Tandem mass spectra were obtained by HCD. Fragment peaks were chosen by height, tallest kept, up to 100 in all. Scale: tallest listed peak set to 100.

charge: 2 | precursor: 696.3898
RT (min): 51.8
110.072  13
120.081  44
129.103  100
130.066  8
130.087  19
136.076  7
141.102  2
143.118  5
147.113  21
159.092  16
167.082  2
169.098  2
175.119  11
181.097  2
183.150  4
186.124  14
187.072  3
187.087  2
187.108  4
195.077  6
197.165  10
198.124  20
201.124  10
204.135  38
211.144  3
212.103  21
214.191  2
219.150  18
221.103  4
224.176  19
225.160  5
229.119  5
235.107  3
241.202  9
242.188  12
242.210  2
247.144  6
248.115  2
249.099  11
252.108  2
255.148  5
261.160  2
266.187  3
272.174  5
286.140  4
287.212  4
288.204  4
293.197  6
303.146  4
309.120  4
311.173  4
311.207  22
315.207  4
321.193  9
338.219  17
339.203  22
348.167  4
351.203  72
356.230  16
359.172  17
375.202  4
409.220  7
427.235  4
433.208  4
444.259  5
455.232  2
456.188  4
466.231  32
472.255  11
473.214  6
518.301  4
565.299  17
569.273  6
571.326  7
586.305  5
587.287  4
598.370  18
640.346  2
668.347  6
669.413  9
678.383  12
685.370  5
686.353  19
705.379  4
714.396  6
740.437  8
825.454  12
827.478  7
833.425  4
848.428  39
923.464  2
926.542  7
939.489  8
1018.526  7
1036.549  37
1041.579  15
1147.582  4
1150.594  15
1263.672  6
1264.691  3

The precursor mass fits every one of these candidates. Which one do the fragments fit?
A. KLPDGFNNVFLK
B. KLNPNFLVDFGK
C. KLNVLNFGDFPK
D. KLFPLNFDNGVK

Option B. Match counts for b and y ions: 4 for A, 17 for B, 6 for C and 4 for D.

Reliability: very high
Assigned peaks: 147.113 is y1, 204.135 is y2, 351.203 is y3, 466.231 is y4, 565.299 is y5, 678.383 is y6, 825.454 is y7, 939.489 is y8, 1036.549 is y9, 1150.594 is y10, 1263.672 is y11, 242.188 is b2, 356.230 is b3, 714.396 is b6, 827.478 is b7, 926.542 is b8, 1041.579 is b9, 129.103 is y1-H2O, 130.087 is y1-NH3, 186.124 is y2-H2O, 187.108 is y2-NH3, 224.176 is b2-H2O, 225.160 is b2-NH3, 338.219 is b3-H2O, 339.203 is b3-NH3, 214.191 is a2, 212.103 is internal NP, 261.160 is internal FL, 359.172 is internal PNF, 375.202 is internal NFL, 472.255 is internal PNFL, 473.214 is internal NPNF, 571.326 is internal PNFLV, 686.353 is internal PNFLVD, 120.081 is F immonium